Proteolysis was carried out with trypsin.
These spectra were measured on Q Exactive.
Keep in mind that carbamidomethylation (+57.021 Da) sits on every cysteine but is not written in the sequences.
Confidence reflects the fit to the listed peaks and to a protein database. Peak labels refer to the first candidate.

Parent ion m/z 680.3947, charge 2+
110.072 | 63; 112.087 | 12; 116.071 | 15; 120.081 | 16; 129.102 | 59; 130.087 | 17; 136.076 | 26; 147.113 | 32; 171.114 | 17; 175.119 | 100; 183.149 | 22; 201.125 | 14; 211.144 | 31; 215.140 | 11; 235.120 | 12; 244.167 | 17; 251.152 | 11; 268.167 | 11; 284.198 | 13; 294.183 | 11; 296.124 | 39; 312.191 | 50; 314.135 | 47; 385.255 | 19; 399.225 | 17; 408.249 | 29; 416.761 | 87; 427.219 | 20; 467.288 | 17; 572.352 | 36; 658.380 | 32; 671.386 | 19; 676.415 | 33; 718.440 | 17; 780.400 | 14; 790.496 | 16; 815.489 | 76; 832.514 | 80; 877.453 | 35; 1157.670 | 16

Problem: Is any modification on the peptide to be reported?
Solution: Yes. What should be reported: acetylation on the N-terminus.

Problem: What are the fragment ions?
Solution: y1 at 175.119, y3 at 385.255, y7 at 832.514, y7++ at 416.761, y8++ at 467.288, y10++ at 572.352, b3 at 314.135, b4 at 427.219, y6-NH3 at 718.440, y7-NH3 at 815.489, y7-NH3++ at 408.249, b3-H2O at 296.124, a4 at 399.225, p-H2O++ at 671.386, internal PL-CO at 183.149, internal PL at 211.144, internal LT at 215.140, internal PLT-H2O at 294.183, internal PLT at 312.191, imm. R-NH3 at 112.087

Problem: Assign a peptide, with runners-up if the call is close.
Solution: (ac)-SSPLTPPPRPIR
Estimated confidence: near certain

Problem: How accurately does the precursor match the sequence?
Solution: Compared with the calculated m/z (680.3908), the error amounts to +5.7 ppm.

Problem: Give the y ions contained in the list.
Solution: y1, y3, y7, y8 and y10.

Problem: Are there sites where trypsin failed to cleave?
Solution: None present.